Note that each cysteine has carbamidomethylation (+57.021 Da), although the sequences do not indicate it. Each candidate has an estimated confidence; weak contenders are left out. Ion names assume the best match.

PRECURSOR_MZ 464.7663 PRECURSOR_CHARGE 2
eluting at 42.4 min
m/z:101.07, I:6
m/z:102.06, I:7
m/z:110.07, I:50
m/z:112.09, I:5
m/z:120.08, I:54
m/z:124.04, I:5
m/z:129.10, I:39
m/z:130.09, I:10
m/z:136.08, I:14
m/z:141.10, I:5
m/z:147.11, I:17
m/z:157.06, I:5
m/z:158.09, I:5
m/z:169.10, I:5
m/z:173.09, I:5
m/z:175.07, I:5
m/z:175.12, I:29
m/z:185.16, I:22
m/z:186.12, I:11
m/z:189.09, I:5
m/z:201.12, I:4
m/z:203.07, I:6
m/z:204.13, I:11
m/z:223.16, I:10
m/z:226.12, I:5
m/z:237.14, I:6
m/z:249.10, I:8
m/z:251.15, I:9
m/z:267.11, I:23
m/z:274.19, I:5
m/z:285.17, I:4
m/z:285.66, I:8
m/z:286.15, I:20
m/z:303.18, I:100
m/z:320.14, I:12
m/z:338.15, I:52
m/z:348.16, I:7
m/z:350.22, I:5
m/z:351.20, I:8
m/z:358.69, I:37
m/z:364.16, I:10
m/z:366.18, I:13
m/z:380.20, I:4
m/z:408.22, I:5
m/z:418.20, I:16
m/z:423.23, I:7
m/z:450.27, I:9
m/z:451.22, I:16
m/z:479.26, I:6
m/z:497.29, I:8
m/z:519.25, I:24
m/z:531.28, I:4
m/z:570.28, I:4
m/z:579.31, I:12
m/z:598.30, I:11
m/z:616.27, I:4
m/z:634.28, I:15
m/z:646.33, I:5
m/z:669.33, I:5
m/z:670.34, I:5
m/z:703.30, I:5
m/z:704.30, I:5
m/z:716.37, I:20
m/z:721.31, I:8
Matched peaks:
ion	m/z
y1+	147.11
y2+	204.13
y3+	351.20
y4+	450.27
y5+	579.31
y6+	716.37
y6++	358.69
y7++	408.22
b3+	350.22
b4+	479.26
y1-H2O+	129.10
y1-NH3+	130.09
y2-H2O+	186.12
a2+	185.16
int(VHE-H2O)	348.16
int(VHE)	366.18
Imm-E	102.06
Imm-H	110.07
Imm-F	120.08
Ranking:
* IVHEVFGK [99%]
Mods: none | Chemical formula: C44H69N11O11 | Calculated mass: 927.5178 Da | Observed mass: 927.518 Da | Order not fixed by the main ion series: none
Probably co-isolated: AEHIFASDTDQR (3+, m/z 463.88): y1+ 175.12, y2+ 303.18, b3+ 338.15, y3+ 418.20, y4+ 519.25, b5+ 598.30, y5+ 634.28, b6+ 669.33, y6+ 721.31

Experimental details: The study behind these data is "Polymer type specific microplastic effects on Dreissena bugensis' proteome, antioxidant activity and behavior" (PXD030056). Organism(s): Dreissena rostriformis bugensis. Enzyme used for proteolysis: trypsin. Measurements were performed with Q Exactive HF-X as the instrument.